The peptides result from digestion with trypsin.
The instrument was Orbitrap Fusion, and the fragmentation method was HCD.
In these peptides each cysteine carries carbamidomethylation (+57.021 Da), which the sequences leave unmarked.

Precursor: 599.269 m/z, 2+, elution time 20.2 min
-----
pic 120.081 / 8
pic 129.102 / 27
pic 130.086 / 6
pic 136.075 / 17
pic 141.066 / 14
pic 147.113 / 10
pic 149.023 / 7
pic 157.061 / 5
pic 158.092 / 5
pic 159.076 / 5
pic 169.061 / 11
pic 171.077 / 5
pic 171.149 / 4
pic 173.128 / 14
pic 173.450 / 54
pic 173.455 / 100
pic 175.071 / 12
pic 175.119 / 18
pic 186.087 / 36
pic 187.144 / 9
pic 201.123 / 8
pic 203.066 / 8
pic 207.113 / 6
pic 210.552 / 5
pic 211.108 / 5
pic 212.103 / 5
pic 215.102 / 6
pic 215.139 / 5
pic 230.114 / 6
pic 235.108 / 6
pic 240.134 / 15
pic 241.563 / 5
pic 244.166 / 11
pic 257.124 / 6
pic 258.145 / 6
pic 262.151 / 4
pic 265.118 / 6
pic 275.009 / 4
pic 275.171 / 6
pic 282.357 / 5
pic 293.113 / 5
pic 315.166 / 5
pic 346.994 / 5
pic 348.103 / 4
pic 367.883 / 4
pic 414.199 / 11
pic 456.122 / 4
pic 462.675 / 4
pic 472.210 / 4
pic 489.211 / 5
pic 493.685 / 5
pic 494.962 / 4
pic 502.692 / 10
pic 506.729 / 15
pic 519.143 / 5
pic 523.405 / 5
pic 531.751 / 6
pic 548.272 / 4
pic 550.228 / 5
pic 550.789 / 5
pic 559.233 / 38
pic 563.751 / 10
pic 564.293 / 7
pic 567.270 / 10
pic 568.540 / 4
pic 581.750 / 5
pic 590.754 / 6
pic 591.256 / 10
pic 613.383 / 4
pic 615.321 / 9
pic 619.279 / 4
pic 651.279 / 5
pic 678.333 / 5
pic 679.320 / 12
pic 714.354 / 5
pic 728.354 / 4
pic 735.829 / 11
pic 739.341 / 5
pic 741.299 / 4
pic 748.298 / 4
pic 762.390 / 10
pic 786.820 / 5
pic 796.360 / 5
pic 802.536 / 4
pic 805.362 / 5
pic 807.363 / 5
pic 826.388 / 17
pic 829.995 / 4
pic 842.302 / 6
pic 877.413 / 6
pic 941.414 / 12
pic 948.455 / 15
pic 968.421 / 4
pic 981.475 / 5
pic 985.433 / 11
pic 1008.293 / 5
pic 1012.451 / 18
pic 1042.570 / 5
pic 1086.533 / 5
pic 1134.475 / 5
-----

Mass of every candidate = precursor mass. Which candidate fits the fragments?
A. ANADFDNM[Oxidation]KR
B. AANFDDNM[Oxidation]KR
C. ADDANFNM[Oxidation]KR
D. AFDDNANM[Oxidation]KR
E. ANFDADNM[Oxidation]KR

(A)

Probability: 0.99
Fragment matches: 186.087 b2 | 175.119 y1 | 1012.451 y8 | 826.388 y6 | 506.729 y8^2+ | 948.455 y8-64 | 679.320 y5 | 941.414 y7 | 169.061 b2-17 | 567.270 parent-64^2+ | 762.390 y6-64 | 563.751 y9^2+ | 615.321 y5-64 | 120.081 imm F | 564.293 y4 | 257.124 b3 | 877.413 y7-64 | 531.751 y9-64^2+ | 590.754 parent-17^2+ | 158.092 a2